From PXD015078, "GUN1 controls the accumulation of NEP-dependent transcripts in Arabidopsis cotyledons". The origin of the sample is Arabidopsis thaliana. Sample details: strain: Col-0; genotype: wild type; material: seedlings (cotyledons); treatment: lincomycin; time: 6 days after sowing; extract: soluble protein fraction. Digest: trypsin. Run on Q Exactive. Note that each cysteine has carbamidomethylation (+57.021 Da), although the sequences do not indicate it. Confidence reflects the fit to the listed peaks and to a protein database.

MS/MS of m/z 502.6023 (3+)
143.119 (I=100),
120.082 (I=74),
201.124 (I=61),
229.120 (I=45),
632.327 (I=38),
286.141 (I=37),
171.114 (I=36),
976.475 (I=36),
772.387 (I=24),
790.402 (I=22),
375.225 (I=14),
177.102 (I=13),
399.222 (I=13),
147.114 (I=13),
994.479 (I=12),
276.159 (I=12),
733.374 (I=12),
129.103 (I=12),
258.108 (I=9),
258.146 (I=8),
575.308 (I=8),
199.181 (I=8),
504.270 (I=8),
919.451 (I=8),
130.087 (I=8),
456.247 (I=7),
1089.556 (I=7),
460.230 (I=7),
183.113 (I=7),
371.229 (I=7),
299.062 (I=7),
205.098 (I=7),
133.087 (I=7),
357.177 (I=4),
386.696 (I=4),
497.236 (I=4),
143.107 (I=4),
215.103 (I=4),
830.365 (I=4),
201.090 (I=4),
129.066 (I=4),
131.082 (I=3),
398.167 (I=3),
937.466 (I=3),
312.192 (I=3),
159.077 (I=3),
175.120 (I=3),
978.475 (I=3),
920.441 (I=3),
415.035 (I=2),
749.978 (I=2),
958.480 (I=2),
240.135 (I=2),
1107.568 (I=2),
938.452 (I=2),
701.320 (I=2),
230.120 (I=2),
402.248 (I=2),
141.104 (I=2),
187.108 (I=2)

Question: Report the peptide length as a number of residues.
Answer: 15 residues.

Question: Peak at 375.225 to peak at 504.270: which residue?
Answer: Measured gap 129.045 versus residue mass 129.043: a match to glutamate (E).

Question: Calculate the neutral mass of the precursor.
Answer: 1504.785 Da [(m/z − 1.00728) × 3].

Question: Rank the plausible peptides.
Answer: AVDIIGFGTGAEVEK (99%)

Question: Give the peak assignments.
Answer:
  120.082 imm F
  129.066 int. GA
  129.103 y1-H2O
  130.087 y1-NH3
  131.082 int. GT-CO
  143.119 a2
  147.114 y1
  159.077 int. GT
  171.114 b2
  177.102 int. GF-CO
  187.108 int. VD-CO
  201.090 int. AE
  201.124 int. DI-CO
  205.098 int. GF
  215.103 int. VD
  229.120 int. DI
  258.108 int. GAE
  258.146 a3
  276.159 y2
  286.141 b3
  357.177 int. GAEV
  371.229 a4
  375.225 y3
  386.696 y8-H2O^2
  399.222 b4
  460.230 y9-H2O^2
  504.270 y4
  575.308 y5
  632.327 y6
  733.374 y7
  772.387 y8-H2O
  790.402 y8
  919.451 y9-H2O
  920.441 y9-NH3
  937.466 y9
  976.475 y10-H2O
  994.479 y10
  1089.556 y11-H2O
  1107.568 y11

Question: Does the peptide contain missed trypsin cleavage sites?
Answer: Zero.

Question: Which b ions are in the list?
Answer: b2, b3 and b4.

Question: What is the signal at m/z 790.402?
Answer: m/z 790.402: y8, the last 8 residues (GTGAEVEK), charge 1+.